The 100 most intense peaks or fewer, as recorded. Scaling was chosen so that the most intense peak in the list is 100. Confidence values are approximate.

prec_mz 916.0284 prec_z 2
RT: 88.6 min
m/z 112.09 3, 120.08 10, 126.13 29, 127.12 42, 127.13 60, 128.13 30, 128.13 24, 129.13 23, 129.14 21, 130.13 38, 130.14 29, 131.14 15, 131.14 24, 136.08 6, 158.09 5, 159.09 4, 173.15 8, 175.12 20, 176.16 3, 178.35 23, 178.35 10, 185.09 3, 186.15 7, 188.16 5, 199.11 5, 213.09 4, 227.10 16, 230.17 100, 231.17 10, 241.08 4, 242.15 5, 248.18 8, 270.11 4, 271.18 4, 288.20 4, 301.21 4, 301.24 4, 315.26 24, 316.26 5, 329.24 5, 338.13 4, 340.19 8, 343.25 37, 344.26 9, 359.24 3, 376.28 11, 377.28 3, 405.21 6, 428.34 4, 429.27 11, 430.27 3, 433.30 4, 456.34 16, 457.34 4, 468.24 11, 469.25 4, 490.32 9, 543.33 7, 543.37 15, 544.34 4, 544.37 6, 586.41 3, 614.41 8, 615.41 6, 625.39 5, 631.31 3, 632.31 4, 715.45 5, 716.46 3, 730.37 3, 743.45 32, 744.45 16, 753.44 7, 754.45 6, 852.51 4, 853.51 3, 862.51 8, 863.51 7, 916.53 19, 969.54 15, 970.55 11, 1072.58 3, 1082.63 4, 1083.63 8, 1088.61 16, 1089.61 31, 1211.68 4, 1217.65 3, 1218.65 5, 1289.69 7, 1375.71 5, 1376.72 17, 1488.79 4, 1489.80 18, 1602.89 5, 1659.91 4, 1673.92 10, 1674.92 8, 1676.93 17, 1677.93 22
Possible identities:
* [TMT6plex]-LLSAEPELQYVALR: 99%
Formula: C81[13C]4H140N19[15N]O24
Monoisotopic mass: 1830.0454 Da
Precursor error: -1.7 ppm
Explained intensity: 66%
Neutral mass: 1830.042 Da
Order not fixed by the main ion series: P6-E7, Q9-V11
Fragment annotation: 230.17 is intact tag; 127.13 is tag reporter; 127.12 is tag reporter; 130.13 is tag reporter; 343.25 is b1; 743.45 is b5; 128.13 is tag reporter; 130.14 is tag reporter; 126.13 is tag reporter; 131.14 is tag reporter; 315.26 is a1; 128.13 is tag reporter; 129.13 is tag reporter; 129.14 is tag reporter; 175.12 is y1; 1088.61 is y9; 744.45 is b5 13C; 456.34 is b2; 969.54 is b7; 543.37 is b3; 131.14 is tag reporter; 468.24 is PELQ internal; 970.55 is b7 13C; 231.17 is intact tag 13C; 344.26 is b1 13C; 614.41 is b4; 862.51 is y7; 340.19 is PEL internal; 863.51 is y7 13C; 544.37 is b3 13C; 405.21 is LQY internal; 136.08 is imm. Y; 615.41 is b4 13C; 1375.71 is y12; 158.09 is y1-NH3; 715.45 is a5; 316.26 is a1 13C; 469.25 is PELQ internal 13C; 428.34 is a2; 1488.79 is y13; 457.34 is b2 13C; 288.20 is y2; 1082.63 is b8; 271.18 is y2-NH3; 631.31 is PELQY internal; 716.46 is a5 13C; 730.37 is PELQYV internal; 359.24 is y3; 112.09 is imm. R-NH3; 1217.65 is y10; 586.41 is a4

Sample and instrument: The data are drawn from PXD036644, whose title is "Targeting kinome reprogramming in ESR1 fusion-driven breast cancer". Organisms in this study: Homo sapiens and Mus musculus. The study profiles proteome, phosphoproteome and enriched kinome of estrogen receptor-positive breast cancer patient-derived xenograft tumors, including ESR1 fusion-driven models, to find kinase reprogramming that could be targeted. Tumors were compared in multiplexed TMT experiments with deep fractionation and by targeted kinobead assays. Sample conditions: material: patient-derived xenograft tumor; clinical group: ER-positive breast cancer; fraction: 05. The peptides come from proteins digested with trypsin. Recorded with HCD fragmentation (instrument: LTQ Orbitrap).